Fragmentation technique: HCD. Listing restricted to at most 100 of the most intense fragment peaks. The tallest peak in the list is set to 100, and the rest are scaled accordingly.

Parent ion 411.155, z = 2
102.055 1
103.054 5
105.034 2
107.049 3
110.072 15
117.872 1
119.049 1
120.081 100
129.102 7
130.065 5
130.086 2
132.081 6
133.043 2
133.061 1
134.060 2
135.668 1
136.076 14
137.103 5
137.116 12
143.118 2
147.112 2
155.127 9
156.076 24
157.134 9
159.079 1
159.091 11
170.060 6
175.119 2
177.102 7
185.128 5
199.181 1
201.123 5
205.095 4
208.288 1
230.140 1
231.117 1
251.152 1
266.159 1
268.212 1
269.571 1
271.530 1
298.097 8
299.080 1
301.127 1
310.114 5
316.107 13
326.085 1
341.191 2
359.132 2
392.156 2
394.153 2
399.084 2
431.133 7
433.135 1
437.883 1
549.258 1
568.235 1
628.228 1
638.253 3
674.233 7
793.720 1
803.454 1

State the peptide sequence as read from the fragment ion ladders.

The neutral mass calculated from the precursor m/z 411.155 and charge 2+ is 820.295 Da.

We read the y series from the C-terminus, starting from water plus a proton (19.018):
y1 156.076: +137.058 = H
y2 316.107: +160.031 = C(+57.02)
y3 431.133: +115.026 = D
y5 674.233: +243.100 = a gap that may be D + Q, or E + N, or G + W (this step gives no order)
The gap from the last y ion to the whole peptide (MH+) is 147.07, which corresponds to F

So far the sequence reads F[243.100]DC(+57.02)H, with masses in place of the unread parts.

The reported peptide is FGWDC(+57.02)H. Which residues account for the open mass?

The gap of 243.100 is GW, calculated 243.101.
The whole peptide comes to 820.296 Da, against 820.295 measured.

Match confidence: near certain, 98%
Peak annotations: Imm-H (110.072); Imm-F (120.081); Imm-C(cam) (133.043); y(1) (156.076); Imm-W (159.091); a(2) (177.102); b(2) (205.095); y(2)-H2O (298.097); y(2) (316.107); internal GWD (359.132); y(3) (431.133); y(5) (674.233)